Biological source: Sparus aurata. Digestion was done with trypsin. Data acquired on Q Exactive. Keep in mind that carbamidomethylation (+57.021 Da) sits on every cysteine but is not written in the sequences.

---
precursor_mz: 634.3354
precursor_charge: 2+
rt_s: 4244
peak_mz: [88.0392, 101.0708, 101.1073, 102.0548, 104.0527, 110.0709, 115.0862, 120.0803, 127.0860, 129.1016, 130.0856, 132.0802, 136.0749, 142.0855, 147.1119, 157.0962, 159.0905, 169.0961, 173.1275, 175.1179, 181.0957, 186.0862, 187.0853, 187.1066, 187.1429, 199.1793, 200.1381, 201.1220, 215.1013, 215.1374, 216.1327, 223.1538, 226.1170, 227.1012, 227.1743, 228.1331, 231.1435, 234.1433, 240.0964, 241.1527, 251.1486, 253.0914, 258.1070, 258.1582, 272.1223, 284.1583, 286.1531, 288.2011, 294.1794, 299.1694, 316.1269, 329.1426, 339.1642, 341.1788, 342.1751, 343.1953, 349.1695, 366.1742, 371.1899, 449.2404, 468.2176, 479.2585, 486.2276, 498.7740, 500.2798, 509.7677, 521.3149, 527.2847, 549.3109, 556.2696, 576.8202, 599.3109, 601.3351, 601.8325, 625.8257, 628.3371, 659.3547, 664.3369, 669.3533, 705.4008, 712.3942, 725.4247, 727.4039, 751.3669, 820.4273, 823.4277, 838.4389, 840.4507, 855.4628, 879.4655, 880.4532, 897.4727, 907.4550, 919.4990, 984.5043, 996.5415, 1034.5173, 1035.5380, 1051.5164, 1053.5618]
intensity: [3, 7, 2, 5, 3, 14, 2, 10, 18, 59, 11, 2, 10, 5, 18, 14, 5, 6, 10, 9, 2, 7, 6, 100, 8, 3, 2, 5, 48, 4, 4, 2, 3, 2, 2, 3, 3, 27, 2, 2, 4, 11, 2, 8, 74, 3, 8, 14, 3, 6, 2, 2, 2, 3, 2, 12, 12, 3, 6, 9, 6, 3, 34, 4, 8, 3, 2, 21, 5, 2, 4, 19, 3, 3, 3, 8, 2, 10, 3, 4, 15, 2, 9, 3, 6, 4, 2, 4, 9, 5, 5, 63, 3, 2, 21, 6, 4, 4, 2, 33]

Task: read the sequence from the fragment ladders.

Since the precursor at m/z 634.3354 has charge 2+, its neutral mass is 1266.656 Da.

The y-ion series, read from the C-terminus, with a start of 19.018 (water plus a proton):
y1 147.1119: +128.0941 = K
y2 234.1433: +87.0314 = S
y3 349.1695: +115.0262 = D
y4 486.2276: +137.0581 = H
y5 599.3109: +113.0833 = L/I
y6 712.3942: +113.0833 = L/I
y7 840.4507: +128.0565 = Q
y8 897.4727: +57.0220 = G
y9 996.5415: +99.0688 = V
y10 1053.5618: +57.0203 = G
From the final y ion to the whole peptide (MH+): 214.10 = a gap that could be D + V

b series, reading in from the N-terminus, initial value a proton (1.007):
b2 215.1013: +214.0940 = a gap that could be D + V
b3 272.1223: +57.0210 = G
b4 371.1899: +99.0676 = V
b6 556.2696: +185.0797 = a gap that could be A + N, or G + Q
b7 669.3533: +113.0837 = L/I
b9 919.4990: +250.1457 = a gap that could be H + L/I
b10 1034.5173: +115.0183 = D
From the end of the b ladder to the whole peptide (MH+, less water): 215.14 = a gap that could be K + S

Reading, N- to C-terminus: (214.0940 Da)GVGQLLHDSK (unresolved stretches are given as masses). Read L as L or I.

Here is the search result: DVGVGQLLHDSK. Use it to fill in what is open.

214.0940 = DV (calculated 214.095)
Whole peptide: calculated 1266.657 Da, measured 1266.656.

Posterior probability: 99%
Peaks accounted for:
147.1119  y1
234.1433  y2
349.1695  y3
486.2276  y4
599.3109  y5
712.3942  y6
840.4507  y7
897.4727  y8
449.2404  y8^2+
996.5415  y9
498.7740  y9^2+
1053.5618  y10
527.2847  y10^2+
576.8202  y11^2+
215.1013  b2
272.1223  b3
371.1899  b4
556.2696  b6
669.3533  b7
919.4990  b9
1034.5173  b10
129.1016  y1-H2O
130.0856  y1-NH3
216.1327  y2-H2O
468.2176  y4-H2O
823.4277  y7-NH3
879.4655  y8-H2O
880.4532  y8-NH3
88.0392  a1
187.1066  a2
343.1953  a4
157.0962  internal-VG
186.0862  internal-GQ
199.1793  internal-LL-CO
223.1538  internal-LH-CO
227.1743  internal-LL
251.1486  internal-LH
253.0914  internal-HD
299.1694  internal-GQL
342.1751  internal-GVGQ
366.1742  internal-LHD
479.2585  internal-LLHD
101.0708  Imm-Q
101.1073  Imm-K
110.0709  Imm-H